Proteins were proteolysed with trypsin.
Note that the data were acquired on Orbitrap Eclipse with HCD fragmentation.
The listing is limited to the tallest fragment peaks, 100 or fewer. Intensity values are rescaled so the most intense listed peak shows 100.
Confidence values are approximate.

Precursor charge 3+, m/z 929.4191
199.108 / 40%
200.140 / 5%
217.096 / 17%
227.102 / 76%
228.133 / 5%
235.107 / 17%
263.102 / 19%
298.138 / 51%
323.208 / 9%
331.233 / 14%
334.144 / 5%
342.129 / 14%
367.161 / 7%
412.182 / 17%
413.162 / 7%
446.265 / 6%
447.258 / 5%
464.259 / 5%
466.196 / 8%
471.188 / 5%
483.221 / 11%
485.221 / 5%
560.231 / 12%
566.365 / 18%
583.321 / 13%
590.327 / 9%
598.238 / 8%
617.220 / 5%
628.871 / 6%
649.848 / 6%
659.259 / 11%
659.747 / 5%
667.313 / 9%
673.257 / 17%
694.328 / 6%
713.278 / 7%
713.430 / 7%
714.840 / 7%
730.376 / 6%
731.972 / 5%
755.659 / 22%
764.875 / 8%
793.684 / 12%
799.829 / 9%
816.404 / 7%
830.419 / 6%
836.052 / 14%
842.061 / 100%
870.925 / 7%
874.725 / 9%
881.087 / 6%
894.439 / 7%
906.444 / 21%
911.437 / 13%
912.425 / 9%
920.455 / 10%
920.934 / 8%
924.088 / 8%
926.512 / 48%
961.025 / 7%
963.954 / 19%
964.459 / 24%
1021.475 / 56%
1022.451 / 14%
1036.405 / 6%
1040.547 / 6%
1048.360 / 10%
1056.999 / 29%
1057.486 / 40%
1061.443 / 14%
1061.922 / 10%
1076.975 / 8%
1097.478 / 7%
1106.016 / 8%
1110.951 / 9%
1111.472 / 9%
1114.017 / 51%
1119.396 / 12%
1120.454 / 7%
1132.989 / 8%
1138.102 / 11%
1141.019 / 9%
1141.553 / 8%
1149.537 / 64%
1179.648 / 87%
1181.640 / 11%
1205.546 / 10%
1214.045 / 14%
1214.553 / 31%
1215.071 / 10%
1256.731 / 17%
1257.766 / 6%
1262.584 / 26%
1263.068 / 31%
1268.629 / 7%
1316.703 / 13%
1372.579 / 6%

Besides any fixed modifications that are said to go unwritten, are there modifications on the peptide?
Yes (carbamidomethylation on C11).

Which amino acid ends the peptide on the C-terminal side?
That is lysine (K).

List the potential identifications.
{"FDPEANADDAC(cam)TYHPGVPVFHDALK": 0.99}

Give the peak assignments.
y3	331.233
y4	446.265
y5	583.321
y6	730.376
y8	926.512
y11	1179.648
y11^2	590.327
y12	1316.703
y15^2	870.925
y16^2	906.444
y17^2	963.954
y18^2	1021.475
y19^2	1056.999
y20^2	1114.017
y21^2	1149.537
y22^2	1214.045
y23^2	1262.584
b2	263.102
b5	560.231
y12-H2O^2	649.848
y21-NH3^2	1141.019
y22-NH3^2	1205.546
b4-H2O	471.188
a2	235.107
int. PEA	298.138
int. DPE	342.129
int. PEAN	412.182
int. DPEA	413.162
int. PEANA	483.221
int. PVFHDA	667.313
y17^2+i	964.459
y22^2+i	1214.553

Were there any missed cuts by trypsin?
None were missed.

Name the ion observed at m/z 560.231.
mz=560.231; ion=b5; description=the first 5 residues (FDPEA), charge 1+